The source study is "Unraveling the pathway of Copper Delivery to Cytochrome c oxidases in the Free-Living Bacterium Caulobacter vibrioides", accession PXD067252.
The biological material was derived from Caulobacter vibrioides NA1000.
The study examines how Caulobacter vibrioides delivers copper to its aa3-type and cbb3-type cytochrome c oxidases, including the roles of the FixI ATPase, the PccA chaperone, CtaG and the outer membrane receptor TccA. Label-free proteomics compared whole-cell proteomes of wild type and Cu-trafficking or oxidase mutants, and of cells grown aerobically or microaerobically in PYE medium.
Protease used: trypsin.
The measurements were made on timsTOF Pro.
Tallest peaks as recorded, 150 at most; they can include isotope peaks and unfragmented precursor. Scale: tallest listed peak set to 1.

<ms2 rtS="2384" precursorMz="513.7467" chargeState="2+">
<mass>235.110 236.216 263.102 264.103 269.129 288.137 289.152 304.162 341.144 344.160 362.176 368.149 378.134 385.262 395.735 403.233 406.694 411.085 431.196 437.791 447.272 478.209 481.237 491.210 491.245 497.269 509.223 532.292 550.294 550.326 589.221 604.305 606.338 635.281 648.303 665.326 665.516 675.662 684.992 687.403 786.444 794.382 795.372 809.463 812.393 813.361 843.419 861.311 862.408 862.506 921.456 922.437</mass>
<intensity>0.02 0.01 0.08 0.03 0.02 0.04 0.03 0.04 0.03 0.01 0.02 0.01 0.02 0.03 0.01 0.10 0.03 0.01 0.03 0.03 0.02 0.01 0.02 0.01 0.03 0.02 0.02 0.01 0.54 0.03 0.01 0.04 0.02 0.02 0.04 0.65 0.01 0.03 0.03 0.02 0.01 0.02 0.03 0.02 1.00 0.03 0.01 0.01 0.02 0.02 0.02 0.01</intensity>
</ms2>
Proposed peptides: {"DVFDFVER": "high"}
Share of listed intensity explained: 77% | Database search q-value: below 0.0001 | From protein: DNA polymerase III subunit alpha (dnaE1, B8GWS6) | Organism: Caulobacter vibrioides | Measured neutral mass: 1025.479 Da | Order not fixed by the main ion series: D1-V2, E7-R8
Identified fragments: internal FD = 263.102, internal FD iso1 = 264.103, y2 = 304.162, b3-H2O = 344.160, b3 = 362.176, y3 = 403.233, y6++ = 406.694, internal DFVE = 491.210, y4-H2O = 532.292, y4 = 550.294, y5-NH3 = 648.303, y5 = 665.326, y6-H2O = 794.382, y6-NH3 = 795.372, y6 = 812.393